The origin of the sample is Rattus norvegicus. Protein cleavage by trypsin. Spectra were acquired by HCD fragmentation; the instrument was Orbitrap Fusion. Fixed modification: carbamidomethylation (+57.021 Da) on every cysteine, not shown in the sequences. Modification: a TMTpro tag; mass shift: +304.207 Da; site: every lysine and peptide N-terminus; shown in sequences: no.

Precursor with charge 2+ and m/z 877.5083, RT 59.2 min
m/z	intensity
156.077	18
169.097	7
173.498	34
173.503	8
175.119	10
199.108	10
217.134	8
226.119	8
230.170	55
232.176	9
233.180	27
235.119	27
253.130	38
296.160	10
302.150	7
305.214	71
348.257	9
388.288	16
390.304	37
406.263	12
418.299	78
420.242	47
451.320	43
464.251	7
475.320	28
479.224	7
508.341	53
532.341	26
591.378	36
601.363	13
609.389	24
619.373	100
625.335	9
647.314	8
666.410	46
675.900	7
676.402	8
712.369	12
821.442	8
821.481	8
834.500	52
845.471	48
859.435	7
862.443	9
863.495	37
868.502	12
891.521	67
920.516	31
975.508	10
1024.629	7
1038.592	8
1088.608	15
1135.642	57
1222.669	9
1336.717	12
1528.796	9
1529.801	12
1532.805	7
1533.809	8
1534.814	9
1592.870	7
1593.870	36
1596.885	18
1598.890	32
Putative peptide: LGGSPFGPAGTGK - confident
Formula: C67[13C]14H130N16[15N]4O22; Precursor mass error: +0.0 ppm; Backbone bonds with an ion: 11 of 12; Neutral mass: 1753.002 Da; Residues whose order the peaks leave open: P8-A9
Explained peaks: 169.10: PA internal, 226.12: GPA internal, 302.15: PFG internal, 305.21: tag ion, 390.30: a1, 418.30: b1, 451.32: y1, 475.32: b2, 508.34: y2, 532.34: b3, 591.38: y3-H2O, 601.36: b4-H2O, 609.39: y3, 619.37: b4, 666.41: y4, 834.50: y6, 863.50: b6, 868.50: prec-H2O^2+, 891.52: y7, 920.52: b7, 1038.59: y8, 1088.61: b9, 1135.64: y9, 1222.67: y10, 1336.72: y12